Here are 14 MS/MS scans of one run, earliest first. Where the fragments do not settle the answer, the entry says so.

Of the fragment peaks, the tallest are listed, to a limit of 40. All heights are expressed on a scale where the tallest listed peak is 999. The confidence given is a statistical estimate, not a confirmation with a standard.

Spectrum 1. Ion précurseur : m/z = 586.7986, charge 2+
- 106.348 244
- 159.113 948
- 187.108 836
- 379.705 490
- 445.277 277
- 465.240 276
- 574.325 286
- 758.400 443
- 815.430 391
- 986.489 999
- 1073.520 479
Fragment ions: y9 at 986.489; y10 +S at 1073.520; b2 +VS at 187.108; a2 at 159.113
Sequence: VSSDVLANPDR
Posterior probability: 0.60
Other contenders: none of these (prob. 0.40)

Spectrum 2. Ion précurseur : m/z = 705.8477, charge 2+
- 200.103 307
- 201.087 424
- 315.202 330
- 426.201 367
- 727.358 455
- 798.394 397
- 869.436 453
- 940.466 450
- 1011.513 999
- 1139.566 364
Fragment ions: y3 +APK at 315.202; y7 at 727.358; y8 +A at 798.394; y9 +A at 869.436; y10 +A at 940.466; y11 +A at 1011.513; y13 +GA at 1139.566; b2 +AE at 201.087; internal-AGA at 200.103
Sequence: AEAGAAAAAPEADAPK
Posterior probability: 0.99
Chemical formula: C59H95N17O23
Intensity explained: 92%

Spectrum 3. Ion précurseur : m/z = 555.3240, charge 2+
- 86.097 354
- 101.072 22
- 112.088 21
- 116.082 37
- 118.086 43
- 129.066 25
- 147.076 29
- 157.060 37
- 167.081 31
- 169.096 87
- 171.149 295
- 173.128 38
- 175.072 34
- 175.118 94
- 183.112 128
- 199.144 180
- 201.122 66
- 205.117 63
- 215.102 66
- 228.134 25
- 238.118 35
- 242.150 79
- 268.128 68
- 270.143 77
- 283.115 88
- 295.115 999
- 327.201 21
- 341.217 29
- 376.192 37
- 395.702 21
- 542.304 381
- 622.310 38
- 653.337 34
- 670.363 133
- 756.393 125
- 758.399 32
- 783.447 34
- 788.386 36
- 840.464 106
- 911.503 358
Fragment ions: y1 +R at 175.118; y5 at 542.304; y6 +Q at 670.363; y7 +L at 783.447; y8 +G at 840.464; y9 +A at 911.503; b2 +VV at 199.144; b4 +AG at 327.201; y6-NH3 at 653.337; a2 at 171.149; internal-AG at 129.066; internal-PA at 169.096; internal-VAG at 228.134; internal-LQ at 242.150; internal-VAGL at 341.217; immonium L/I at 86.097; immonium Q at 101.072; immonium R-NH3 at 112.088
Sequence: VVAGLQPAAQR
Posterior probability: 0.99
Chemical formula: C48H84N16O14
Intensity explained: 52%

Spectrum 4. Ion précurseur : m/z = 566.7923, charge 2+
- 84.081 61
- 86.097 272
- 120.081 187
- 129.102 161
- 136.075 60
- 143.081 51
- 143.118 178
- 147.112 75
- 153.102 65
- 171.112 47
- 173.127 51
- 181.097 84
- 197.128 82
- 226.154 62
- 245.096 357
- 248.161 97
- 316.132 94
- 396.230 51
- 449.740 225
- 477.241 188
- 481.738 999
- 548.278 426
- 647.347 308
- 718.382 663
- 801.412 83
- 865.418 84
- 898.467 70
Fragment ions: y5 at 477.241; y6 +A at 548.278; y7 +V at 647.347; y8 +A at 718.382; y9 +M[+15.9949] at 865.418; y10(2+) +P at 481.738; b2 +GL at 171.112; y10-CH4SO at 898.467; y10-CH4SO(2+) at 449.740; b2-H2O at 153.102; a2 at 143.118; internal-PM[+15.9949] at 245.096; internal-PM[+15.9949]A at 316.132; immonium L/I at 86.097
Sequence: GLPM[+15.9949]AVASGGTR
Posterior probability: 0.99
Chemical formula: C46H81N15O16S
Intensity explained: 78%

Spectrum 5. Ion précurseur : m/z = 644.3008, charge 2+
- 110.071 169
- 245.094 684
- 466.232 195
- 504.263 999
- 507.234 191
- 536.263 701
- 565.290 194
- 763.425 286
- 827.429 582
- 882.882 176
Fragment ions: y4 at 466.232; y7 +YVV at 827.429; y9(2+) +PM[+15.9949] at 536.263; y9-CH4SO(2+) at 504.263
Sequence: TDPM[+15.9949]YVVM[+15.9949]ATK
Posterior probability: 0.90
Chemical formula: C55H90N12O19S2
Intensity explained: 59%

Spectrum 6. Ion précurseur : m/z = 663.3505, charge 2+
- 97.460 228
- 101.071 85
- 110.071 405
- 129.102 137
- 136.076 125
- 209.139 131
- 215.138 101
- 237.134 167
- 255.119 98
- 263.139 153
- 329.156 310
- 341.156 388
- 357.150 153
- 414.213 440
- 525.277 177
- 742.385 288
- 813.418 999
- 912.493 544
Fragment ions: y7 at 742.385; y8 +A at 813.418; y9 +V at 912.493; y10(2+) +H at 525.277; b3 +YLH at 414.213; internal-HV-CO at 209.139; internal-HV at 237.134; immonium H at 110.071; immonium Y at 136.076
Sequence: YLHVAGDNLPAR
Posterior probability: 0.90
Chemical formula: C59H92N18O17
Intensity explained: 66%

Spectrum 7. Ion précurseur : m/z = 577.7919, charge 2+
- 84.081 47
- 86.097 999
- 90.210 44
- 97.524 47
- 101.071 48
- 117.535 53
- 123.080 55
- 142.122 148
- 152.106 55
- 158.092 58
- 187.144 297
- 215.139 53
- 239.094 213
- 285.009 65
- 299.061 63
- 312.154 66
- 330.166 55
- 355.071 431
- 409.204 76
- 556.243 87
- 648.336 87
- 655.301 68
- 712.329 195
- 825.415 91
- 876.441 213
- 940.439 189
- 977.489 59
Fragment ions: y3 +FDK at 409.204; y4 +M[+15.9949] at 556.243; y5 +V at 655.301; y6 +G at 712.329; y7 +L at 825.415; y8 +D at 940.439; b2 +LT at 215.139; b3 +D at 330.166; y6-CH4SO at 648.336; y8-CH4SO at 876.441; y9-CH4SO at 977.489; b3-H2O at 312.154; a2 at 187.144; immonium K-NH3 at 84.081; immonium L/I at 86.097
Sequence: LTDLGVM[+15.9949]FDK
Posterior probability: 0.99
Chemical formula: C51H83N11O17S
Intensity explained: 67%

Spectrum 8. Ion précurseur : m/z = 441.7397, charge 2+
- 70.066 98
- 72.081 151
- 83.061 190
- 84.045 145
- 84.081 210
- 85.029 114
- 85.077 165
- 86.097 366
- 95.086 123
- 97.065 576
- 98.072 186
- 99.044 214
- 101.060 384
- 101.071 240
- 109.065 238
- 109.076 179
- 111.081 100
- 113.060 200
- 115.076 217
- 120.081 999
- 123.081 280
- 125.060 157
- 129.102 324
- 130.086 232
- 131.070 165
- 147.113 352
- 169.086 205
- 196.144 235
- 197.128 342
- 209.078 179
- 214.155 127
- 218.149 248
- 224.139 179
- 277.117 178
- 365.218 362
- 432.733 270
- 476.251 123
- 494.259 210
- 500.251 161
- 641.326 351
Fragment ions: y1 +K at 147.113; y2 +A at 218.149; y3 +F at 365.218; y4 +E at 494.259; y5 +F at 641.326; y1-H2O at 129.102; y1-NH3 at 130.086; y4-H2O at 476.251; b2-H2O at 224.139; b4-H2O at 500.251; a1 at 101.071; a2 at 214.155; prec-H2O(2+) at 432.733; internal-FE at 277.117; immonium E-H2O at 84.045; immonium K-NH3 at 84.081; immonium L/I at 86.097; immonium F at 120.081
Sequence: QLFEFAK
Posterior probability: 0.99
Chemical formula: C43H63N9O11
Intensity explained: 52%

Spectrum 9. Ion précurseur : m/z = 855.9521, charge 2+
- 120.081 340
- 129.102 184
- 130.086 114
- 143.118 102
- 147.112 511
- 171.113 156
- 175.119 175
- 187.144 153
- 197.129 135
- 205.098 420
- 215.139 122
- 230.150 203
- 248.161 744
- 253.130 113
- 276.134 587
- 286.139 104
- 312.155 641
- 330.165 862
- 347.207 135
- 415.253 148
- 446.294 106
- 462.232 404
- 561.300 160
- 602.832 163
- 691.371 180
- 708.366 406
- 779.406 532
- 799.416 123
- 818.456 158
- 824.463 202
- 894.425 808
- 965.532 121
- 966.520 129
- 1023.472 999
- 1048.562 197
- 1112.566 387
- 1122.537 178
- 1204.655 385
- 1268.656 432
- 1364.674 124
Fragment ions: y1 +K at 147.112; y2 +T at 248.161; y4 +VV at 446.294; y7 +DKE at 818.456; y8 +F at 965.532; y9 +M[+15.9949] at 1112.566; y11 +GV at 1268.656; y12(2+) +L at 691.371; y14(2+) +TD at 799.416; b2 +LT at 215.139; b3 +D at 330.165; b12 at 1364.674; y1-H2O at 129.102; y1-NH3 at 130.086; y2-H2O at 230.150; y9-CH4SO at 1048.562; y11-CH4SO at 1204.655; b2-H2O at 197.129; b3-H2O at 312.155; a2 at 187.144; internal-LG-CO at 143.118; internal-LG at 171.113; internal-DLG at 286.139; immonium F at 120.081
Sequence: LTDLGVM[+15.9949]FDKEVVTK
Posterior probability: 0.99
Chemical formula: C76H127N17O25S
Intensity explained: 54%

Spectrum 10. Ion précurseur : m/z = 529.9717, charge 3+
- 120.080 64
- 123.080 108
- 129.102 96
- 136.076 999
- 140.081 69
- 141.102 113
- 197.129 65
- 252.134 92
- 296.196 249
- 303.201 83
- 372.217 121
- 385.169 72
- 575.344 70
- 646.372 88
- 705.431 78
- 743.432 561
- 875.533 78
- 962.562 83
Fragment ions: y5 at 575.344; y6 +A at 646.372; y7 +P at 743.432; y7(2+) at 372.217; y1-H2O at 129.102; b2-H2O at 197.129; b3-H2O at 296.196; internal-PASE at 385.169; immonium Y at 136.076
Sequence: ITVVPATYPASEVLK
Posterior probability: 0.60
Other contenders: none of these (prob. 0.40)

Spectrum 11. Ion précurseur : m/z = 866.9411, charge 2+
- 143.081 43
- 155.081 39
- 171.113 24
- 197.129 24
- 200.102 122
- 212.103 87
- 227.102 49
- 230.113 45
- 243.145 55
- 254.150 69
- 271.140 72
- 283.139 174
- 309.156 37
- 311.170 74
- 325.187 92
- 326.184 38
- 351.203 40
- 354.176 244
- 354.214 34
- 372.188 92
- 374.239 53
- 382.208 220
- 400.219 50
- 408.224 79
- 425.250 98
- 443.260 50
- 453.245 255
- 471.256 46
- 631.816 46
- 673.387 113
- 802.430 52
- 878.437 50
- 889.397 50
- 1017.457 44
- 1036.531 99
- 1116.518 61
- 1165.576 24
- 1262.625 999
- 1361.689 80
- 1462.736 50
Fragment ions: y4 at 374.239; y7 +GLE at 673.387; y8 +E at 802.430; y10 +SF at 1036.531; y11 +E at 1165.576; y12 +P at 1262.625; y12(2+) at 631.816; y13 +V at 1361.689; y14 +T at 1462.736; b2 +AA at 143.081; b3 +G at 200.102; b4 +A at 271.140; b5 +T at 372.188; b6 +V at 471.256; b5-H2O at 354.176; b6-H2O at 453.245; a4 at 243.145; a6 at 443.260; internal-GL at 171.113; internal-VP at 197.129; internal-GAT-H2O at 212.103; internal-PE at 227.102; internal-GAT at 230.113
Sequence: AAGATVPESFEGLEGAVK
Posterior probability: 0.99
Chemical formula: C76H121N19O27
Intensity explained: 69%

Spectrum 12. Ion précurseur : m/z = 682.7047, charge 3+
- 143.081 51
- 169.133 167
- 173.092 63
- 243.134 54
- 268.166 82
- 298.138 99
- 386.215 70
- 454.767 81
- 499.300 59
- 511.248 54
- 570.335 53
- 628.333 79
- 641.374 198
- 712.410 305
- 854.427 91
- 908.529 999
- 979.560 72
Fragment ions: y4 at 386.215; y5 +I at 499.300; y6 +A at 570.335; y7 +A at 641.374; y8 +A at 712.410; y10 +PV at 908.529; y10(2+) at 454.767; y11 +A at 979.560; b2 +AT at 173.092; b7 at 628.333; b9 +PE at 854.427; b3-H2O at 268.166; internal-AA at 143.081; internal-LE at 243.134; internal-APE at 298.138; internal-PEAAAA at 511.248
Sequence: ATLEAAAPEAAAAPVAAAIGGPR
Posterior probability: 0.90
Chemical formula: C89H148N26O29
Intensity explained: 94%

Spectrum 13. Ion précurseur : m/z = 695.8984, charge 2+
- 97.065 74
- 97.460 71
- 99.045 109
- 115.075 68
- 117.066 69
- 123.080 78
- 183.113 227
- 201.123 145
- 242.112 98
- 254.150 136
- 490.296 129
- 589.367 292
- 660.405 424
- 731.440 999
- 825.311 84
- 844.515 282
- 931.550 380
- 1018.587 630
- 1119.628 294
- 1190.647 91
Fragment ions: y4 at 490.296; y5 +V at 589.367; y6 +A at 660.405; y7 +A at 731.440; y8 +I at 844.515; y9 +S at 931.550; y10 +S at 1018.587; y11 +T at 1119.628; b2 +LS at 201.123; b2-H2O at 183.113; b3-H2O at 254.150
Sequence: LSATSSIAAVLTTR
Posterior probability: 0.99
Chemical formula: C59H107N17O21
Intensity explained: 84%

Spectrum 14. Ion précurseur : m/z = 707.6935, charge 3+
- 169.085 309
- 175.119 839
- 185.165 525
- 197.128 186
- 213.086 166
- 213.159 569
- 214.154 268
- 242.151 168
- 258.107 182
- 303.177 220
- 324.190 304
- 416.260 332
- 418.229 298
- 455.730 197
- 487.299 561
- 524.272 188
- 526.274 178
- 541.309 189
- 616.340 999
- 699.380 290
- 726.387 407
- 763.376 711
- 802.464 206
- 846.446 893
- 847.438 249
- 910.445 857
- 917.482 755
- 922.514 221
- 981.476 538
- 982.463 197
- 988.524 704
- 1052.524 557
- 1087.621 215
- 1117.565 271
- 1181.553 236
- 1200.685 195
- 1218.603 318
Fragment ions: y1 +R at 175.119; y2 +Q at 303.177; y3 +L at 416.260; y4 +A at 487.299; y5 +E at 616.340; y6 +M[+15.9949] at 763.376; y7 +F at 910.445; y7(2+) at 455.730; y8 +A at 981.476; y9 +A at 1052.524; y10 +E at 1181.553; b2 +QL at 242.151; b7 at 726.387; y6-CH4SO at 699.380; y7-CH4SO at 846.446; y8-CH4SO at 917.482; y9-CH4SO at 988.524; y10-CH4SO at 1117.565; y11-CH4SO at 1218.603; b3-NH3 at 324.190; b5-NH3 at 524.272; a2 at 214.154; internal-LV-CO at 185.165; internal-LV at 213.159; internal-AEG at 258.107
Sequence: QLVAEGQLTEAAFM[+15.9949]EALQR
Posterior probability: 0.99
Chemical formula: C91H149N25O31S
Intensity explained: 82%

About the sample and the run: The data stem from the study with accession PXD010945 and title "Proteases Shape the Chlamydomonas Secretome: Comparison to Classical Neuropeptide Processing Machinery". The specimen is from Chlamydomonas reinhardtii. Soluble secretome of mating Chlamydomonas reinhardtii gametes (plus and minus mixed) was analysed to find proteases and cleaved extracellular matrix proteins such as pherophorins. Proteins were fractionated by SDS-PAGE gel slices and identified by LC-MS/MS. Runs are replicate secretome preparations without a comparison between conditions. The sample: material: soluble secretome of mating gametes; extract: SDS-PAGE gel slice, tryptic digest. Digested with trypsin. Spectra were acquired on Orbitrap Fusion.